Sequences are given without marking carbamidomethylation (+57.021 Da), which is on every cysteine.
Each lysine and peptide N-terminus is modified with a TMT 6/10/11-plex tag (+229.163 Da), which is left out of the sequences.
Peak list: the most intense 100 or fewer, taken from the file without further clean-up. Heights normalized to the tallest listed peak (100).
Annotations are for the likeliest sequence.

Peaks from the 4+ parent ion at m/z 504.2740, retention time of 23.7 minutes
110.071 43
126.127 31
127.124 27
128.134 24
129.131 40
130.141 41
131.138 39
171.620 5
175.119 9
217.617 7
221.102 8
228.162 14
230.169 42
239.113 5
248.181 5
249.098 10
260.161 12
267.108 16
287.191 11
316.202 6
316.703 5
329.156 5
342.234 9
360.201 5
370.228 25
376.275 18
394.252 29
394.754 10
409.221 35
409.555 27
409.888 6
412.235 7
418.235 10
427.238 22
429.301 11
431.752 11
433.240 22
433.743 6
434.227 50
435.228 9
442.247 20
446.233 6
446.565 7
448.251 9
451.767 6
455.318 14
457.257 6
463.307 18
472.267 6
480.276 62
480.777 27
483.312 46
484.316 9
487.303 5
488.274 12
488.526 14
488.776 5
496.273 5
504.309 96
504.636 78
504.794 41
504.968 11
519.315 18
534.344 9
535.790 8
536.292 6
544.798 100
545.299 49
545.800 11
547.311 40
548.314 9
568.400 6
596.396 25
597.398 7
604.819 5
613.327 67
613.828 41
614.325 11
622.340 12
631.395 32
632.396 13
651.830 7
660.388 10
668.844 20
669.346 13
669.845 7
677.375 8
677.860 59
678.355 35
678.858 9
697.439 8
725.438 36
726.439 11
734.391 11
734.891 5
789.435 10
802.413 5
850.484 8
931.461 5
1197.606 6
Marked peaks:
y1 +K 376.275
y2 +S 463.307
y3 +A 534.344
y4 +P 631.395
y4++ 316.202
y5++ +R 394.252
y6++ +D 451.767
y7++ +G 480.276
y8++ +E 544.798
y9++ +H 613.327
y9+++ 409.221
y11++ +IE 734.391
b1 +G 287.191
b2 +M[Oxidation] 434.227
b3 +I 547.311
b4 +I 660.388
b5 +E 789.435
y8-H2O++ 535.790
y9-NH3++ 604.819
y10-H2O++ 668.844
b2-CH4SO 370.228
b3-CH4SO 483.312
b4-CH4SO 596.396
b5-CH4SO 725.438
a3 519.315
a4 632.396
precursor-CH4SO++++ 488.274
int EH-CO 239.113
int EH-H2O 249.098
int EH 267.108
int GDR 329.156
imm. H 110.071
tag ion 230.169
tag reporter 126.127
tag reporter 127.124
tag reporter 128.134
tag reporter 129.131
tag reporter 130.141
tag reporter 131.138
y4++ M+1 316.703
y5++ M+1 394.754
y9+++ M+1 409.555
y9+++ M+2 409.888
b2 M+1 435.228
y7++ M+1 480.777
b3-CH4SO M+1 484.316
precursor-CH4SO++++ M+1 488.526
precursor-CH4SO++++ M+2 488.776
y8-H2O++ M+1 536.292
y8++ M+1 545.299
y8++ M+2 545.800
b3 M+1 548.314
b4-CH4SO M+1 597.398
y9++ M+1 613.828
y9++ M+2 614.325
y10-H2O++ M+1 669.346
y10-H2O++ M+2 669.845
b5-CH4SO M+1 726.439
y11++ M+1 734.891
Best match: GM[Oxidation]IIEHEGDRPASK
Est. probability: 99%
Close rivals: none close
Modifications: oxidation on M2
Elemental formula: C80[13C]8H146N22[15N]2O27S
Precursor mass error: -2.5 ppm
Matched intensity: 68%
Backbone bonds with an ion: 13 of 13
Precursor neutral mass: 2013.067 Da
Residues whose order the peaks leave open: none

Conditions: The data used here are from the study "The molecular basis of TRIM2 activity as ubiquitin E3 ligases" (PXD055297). Species listed for the study: Homo sapiens and Mus musculus. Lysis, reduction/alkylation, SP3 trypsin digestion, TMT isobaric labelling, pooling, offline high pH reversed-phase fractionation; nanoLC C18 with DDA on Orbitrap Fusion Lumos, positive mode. The sample: method: TMT isobaric labelling, high pH reversed-phase fractionation, nanoLC-MS/MS DDA; fraction: fraction 11. The proteins underwent trypsin digestion. Method used for fragmentation: HCD.